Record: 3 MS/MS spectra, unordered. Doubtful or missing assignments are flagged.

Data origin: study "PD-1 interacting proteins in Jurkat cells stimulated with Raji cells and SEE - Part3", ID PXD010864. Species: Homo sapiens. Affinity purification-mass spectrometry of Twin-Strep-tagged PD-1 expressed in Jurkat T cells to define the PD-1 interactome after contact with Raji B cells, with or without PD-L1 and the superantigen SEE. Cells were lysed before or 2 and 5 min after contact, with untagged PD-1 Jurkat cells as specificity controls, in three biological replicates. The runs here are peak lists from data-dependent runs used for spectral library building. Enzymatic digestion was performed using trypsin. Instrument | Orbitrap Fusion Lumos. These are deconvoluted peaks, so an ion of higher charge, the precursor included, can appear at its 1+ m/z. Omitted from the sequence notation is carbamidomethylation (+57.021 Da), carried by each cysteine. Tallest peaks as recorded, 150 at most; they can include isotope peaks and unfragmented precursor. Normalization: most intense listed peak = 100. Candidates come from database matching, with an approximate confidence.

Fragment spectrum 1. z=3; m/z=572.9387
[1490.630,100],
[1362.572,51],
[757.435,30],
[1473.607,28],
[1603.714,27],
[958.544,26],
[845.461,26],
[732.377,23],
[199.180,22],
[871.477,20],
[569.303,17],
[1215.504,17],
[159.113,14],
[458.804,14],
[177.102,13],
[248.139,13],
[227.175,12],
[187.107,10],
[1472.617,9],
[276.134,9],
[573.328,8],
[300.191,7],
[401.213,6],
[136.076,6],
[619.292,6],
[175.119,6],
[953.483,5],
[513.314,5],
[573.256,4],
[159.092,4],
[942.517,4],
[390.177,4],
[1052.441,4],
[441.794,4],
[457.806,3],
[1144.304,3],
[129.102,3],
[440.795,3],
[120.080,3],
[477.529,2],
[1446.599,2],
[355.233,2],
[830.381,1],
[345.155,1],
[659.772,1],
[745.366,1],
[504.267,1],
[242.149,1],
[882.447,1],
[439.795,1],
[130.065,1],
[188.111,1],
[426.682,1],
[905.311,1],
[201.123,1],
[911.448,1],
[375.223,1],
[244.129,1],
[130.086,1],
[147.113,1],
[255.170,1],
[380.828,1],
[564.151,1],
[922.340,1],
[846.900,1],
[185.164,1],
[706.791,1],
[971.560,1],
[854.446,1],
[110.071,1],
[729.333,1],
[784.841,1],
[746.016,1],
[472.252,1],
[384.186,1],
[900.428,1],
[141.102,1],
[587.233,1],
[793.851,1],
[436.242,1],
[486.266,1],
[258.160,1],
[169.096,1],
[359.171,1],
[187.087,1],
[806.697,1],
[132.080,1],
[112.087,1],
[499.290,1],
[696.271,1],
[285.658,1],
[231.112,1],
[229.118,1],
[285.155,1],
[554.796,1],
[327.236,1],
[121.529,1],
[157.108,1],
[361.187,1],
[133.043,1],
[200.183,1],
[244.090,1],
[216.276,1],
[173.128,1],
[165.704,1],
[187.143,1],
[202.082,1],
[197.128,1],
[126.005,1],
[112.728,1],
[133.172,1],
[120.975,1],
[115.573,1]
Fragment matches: y1 +R at 175.119, y3 +PE at 401.213, y4 +A at 472.252, y5 +P at 569.303, y5(2+) at 285.155, y6 +C at 729.333, y7 +T at 830.381, y9 +AE(+21.98) at 1052.441, y10 +Y at 1215.504, y11 +F at 1362.572, y12 +Q at 1490.630, y13 +L at 1603.714, b2 +LL at 227.175, b3 +Q at 355.233, y1-18 at 157.108, y3-17 at 384.186, y12-18 at 1472.617, y12-17 at 1473.607, y13-17(2+) at 793.851, a2 at 199.180, a3 at 327.236, int PA-28 at 141.102, int PA at 169.096, int LQ at 242.149, int QF-28 at 248.139, int QF at 276.134, imm(R-17) at 112.087, imm(F) at 120.080, imm(C(cam)) at 133.043, imm(Y) at 136.076, a2 isotope at 200.183
Best hit: LLQFYAETCPAPER + a sodium ion in place of a proton (+21.982 Da) (site open) - 0.90

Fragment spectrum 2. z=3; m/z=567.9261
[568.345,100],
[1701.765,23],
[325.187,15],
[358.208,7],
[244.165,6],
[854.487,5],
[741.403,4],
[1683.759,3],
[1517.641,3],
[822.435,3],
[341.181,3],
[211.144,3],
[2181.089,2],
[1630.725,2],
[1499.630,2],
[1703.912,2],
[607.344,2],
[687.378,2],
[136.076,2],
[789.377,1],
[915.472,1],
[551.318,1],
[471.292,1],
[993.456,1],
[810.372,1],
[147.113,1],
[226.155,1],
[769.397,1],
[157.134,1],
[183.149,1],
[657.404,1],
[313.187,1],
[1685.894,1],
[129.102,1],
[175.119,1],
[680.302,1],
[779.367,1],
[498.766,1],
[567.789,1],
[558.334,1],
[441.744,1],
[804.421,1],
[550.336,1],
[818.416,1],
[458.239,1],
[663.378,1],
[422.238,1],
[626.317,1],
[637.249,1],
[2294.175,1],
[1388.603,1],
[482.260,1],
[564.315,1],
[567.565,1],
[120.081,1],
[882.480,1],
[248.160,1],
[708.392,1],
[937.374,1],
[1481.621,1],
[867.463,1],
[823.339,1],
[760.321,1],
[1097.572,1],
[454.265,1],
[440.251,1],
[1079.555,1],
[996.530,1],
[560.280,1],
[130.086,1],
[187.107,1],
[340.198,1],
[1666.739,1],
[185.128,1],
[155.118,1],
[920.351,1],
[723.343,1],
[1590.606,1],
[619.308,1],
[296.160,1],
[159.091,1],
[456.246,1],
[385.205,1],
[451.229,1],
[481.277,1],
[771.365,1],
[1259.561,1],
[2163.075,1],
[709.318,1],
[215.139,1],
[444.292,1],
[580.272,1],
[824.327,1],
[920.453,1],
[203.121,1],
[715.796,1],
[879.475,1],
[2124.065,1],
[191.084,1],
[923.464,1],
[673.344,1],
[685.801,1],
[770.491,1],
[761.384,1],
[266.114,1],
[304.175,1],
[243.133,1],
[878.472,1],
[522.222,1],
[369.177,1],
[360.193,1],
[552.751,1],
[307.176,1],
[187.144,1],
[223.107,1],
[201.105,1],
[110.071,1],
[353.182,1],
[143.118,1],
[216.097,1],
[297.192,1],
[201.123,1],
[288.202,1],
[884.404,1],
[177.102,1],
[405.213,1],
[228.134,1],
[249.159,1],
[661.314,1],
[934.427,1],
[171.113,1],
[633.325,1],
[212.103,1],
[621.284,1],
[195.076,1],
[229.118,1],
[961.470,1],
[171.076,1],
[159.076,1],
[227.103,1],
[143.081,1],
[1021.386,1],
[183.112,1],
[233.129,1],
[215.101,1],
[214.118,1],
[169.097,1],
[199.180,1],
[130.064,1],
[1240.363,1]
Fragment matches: y1 +R at 175.119, y3 +FE at 451.229, y4 +E at 580.272, y5 +E at 709.318, y10 at 1259.561, y11 +E at 1388.603, y12 +E at 1517.641, y13 +L at 1630.725, b2 +AL at 185.128, b9 at 993.456, y11-18(2+) at 685.801, y12-18 at 1499.630, b3-18 at 296.160, b10-18(2+) at 552.751, a2 at 157.134, p at 1701.765, imm(F) at 120.081
Best hit: ALEEALEAKEEFER plus a calcium ion in place of two protons (+37.947 Da), site not determined - 0.40

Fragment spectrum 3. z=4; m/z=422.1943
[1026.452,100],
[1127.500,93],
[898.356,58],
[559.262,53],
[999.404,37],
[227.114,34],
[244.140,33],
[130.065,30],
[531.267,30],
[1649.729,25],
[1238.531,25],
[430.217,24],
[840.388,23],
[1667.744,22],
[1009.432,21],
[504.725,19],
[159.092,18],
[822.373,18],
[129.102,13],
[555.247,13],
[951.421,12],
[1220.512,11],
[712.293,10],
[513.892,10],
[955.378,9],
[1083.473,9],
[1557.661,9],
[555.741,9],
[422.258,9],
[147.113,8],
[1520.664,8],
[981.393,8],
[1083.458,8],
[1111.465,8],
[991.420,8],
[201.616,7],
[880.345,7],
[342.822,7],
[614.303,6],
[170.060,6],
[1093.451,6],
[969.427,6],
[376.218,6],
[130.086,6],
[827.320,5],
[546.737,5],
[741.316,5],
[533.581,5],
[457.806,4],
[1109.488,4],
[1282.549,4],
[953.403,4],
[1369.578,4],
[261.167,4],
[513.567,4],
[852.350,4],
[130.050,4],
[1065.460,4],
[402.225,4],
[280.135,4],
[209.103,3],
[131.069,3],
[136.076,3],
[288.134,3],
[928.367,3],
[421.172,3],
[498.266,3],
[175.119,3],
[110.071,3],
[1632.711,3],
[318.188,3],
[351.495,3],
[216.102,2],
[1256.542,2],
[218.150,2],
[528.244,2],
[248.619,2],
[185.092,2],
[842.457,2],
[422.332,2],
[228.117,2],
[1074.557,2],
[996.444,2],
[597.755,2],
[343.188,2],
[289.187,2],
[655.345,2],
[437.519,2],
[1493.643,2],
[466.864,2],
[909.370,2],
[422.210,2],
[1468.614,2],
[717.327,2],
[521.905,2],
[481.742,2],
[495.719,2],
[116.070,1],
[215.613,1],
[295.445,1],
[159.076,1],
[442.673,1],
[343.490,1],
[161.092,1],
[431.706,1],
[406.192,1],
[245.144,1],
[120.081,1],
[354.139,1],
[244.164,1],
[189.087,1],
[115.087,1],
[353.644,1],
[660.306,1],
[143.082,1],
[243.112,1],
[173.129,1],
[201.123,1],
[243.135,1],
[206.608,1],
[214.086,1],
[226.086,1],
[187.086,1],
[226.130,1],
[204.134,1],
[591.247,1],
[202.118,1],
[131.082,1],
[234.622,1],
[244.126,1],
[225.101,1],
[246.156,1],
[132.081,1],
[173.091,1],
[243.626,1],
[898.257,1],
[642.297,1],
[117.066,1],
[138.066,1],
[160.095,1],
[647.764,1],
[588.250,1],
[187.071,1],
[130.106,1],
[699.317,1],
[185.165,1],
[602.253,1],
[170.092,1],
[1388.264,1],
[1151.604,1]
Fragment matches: no assignments
Best hit: none found